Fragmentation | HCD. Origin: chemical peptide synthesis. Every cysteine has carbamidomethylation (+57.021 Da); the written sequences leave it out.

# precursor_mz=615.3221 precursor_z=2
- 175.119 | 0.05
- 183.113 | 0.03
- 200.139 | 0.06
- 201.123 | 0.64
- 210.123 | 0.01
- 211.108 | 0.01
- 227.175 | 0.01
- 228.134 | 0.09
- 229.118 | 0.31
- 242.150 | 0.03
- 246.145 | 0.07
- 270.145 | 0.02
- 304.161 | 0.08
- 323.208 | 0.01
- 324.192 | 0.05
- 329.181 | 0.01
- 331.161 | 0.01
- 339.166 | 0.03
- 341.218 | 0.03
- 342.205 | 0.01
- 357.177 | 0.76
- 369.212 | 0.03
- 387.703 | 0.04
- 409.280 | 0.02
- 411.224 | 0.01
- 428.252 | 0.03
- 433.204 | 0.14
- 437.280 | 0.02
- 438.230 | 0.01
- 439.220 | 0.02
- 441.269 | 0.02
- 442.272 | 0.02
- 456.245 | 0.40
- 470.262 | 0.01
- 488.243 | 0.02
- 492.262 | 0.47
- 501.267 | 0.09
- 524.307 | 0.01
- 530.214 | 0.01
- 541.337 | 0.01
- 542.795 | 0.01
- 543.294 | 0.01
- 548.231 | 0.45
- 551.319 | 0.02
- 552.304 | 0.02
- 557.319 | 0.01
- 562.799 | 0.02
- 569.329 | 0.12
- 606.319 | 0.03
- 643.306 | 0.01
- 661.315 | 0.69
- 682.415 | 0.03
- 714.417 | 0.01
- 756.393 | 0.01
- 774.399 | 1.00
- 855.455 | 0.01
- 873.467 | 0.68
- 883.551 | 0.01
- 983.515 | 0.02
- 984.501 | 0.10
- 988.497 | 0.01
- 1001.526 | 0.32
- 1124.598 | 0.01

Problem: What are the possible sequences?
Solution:
- DIQVLLDEER	high

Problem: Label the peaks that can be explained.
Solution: 175.119 -> y1, 200.139 -> int. QV-CO, 201.123 -> a2, 211.108 -> b2-H2O, 227.175 -> int. LL, 228.134 -> int. QV, 229.118 -> b2, 242.150 -> int. IQ, 304.161 -> y2, 329.181 -> a3, 331.161 -> y5²⁺, 339.166 -> b3-H2O, 341.218 -> int. IQV, 342.205 -> int. LLD, 357.177 -> b3, 387.703 -> y6²⁺, 428.252 -> a4, 433.204 -> y3, 439.220 -> b4-NH3, 441.269 -> int. VLLD, 456.245 -> b4, 492.262 -> y8-H2O²⁺, 501.267 -> y8²⁺, 541.337 -> a5, 548.231 -> y4, 551.319 -> b5-H2O, 552.304 -> b5-NH3, 569.329 -> b5, 606.319 -> precursor-H2O²⁺, 643.306 -> y5-H2O, 661.315 -> y5, 682.415 -> b6, 756.393 -> y6-H2O, 774.399 -> y6, 855.455 -> y7-H2O, 873.467 -> y7, 983.515 -> y8-H2O, 984.501 -> y8-NH3, 1001.526 -> y8

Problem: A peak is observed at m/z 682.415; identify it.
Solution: The m/z 682.415 peak is b6, meaning the first 6 residues (DIQVLL), charge 1+.

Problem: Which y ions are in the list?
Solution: y1, y2, y3, y4, y5, y6, y7 and y8.

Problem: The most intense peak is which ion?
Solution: m/z 774.399 is assigned as y6, that is, the last 6 residues (LLDEER), charge 1+.